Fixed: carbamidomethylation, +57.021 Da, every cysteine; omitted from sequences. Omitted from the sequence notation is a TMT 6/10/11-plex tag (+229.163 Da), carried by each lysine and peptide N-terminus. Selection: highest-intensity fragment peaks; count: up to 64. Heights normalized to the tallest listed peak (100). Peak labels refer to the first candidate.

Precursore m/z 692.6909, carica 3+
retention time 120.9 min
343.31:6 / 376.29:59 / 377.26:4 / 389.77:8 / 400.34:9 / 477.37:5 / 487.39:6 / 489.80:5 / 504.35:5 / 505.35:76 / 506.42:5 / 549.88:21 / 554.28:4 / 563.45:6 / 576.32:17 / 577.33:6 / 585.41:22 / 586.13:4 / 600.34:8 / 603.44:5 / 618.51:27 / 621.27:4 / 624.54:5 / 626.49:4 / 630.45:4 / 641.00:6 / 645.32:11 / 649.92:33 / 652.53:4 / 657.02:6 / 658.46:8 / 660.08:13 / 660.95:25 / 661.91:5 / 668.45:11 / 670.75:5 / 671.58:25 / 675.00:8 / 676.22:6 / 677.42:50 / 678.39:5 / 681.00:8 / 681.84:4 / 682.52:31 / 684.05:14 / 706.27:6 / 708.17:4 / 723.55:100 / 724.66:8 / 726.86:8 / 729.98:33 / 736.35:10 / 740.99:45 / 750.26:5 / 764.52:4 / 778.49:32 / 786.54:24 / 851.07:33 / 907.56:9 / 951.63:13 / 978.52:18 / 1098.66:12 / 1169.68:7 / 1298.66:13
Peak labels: 723.55 is b(5), 505.35 is y(2), 376.29 is y(1), 677.42 is y(9)++, 851.07 is b(13)++, 729.98 is b(11)++, 649.92 is b(10)++, 778.49 is y(4), 618.51 is y(3), 786.54 is b(12)++, 585.41 is b(9)++, 549.88 is b(8)++, 978.52 is y(6), 576.32 is b(9)-H2O++ or b(4)-H2O, 1298.66 is b(10), 951.63 is b(7), 1098.66 is b(8), 668.45 is y(9)-H2O++, 907.56 is y(5), 400.34 is b(2), 389.77 is y(4)++, 600.34 is y(3)-H2O, 724.66 is b(5) iso1, 1169.68 is b(9), 563.45 is y(7)++, 641.00 is b(10)-H2O++, 343.31 is b(1), 487.39 is y(2)-H2O, 506.42 is y(2) iso1, 489.80 is y(6)++, 554.28 is y(7)-H2O++, 377.26 is y(1) iso1
First choice: LGPPEPMM(ox)AECLEK [probable, 90%]; else LGPPEPM(ox)MAECLEK [outside chance, 5%]
Too few site-determining ions to place the modification firmly.
Intensity explained: 70%
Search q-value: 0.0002
Neutral mass: 2075.051 Da

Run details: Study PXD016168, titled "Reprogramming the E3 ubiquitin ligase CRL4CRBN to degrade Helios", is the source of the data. The sample was sourced from Homo sapiens. Experimental condition: run type: fraction series; strain: Jurkat; material: cells; health: T-cell acute lymphoblastic leukemia cell line; time: 4 hours; tmt channels: vehicle (DMSO) x3, ALV1 1 µM, ALV2 1 µM; fraction: 16. Proteins were cut into peptides with trypsin. For these measurements the instrument was Orbitrap Fusion Lumos and fragmentation was done by CID. Low-resolution MS/MS; allow 0.5 m/z on fragment masses.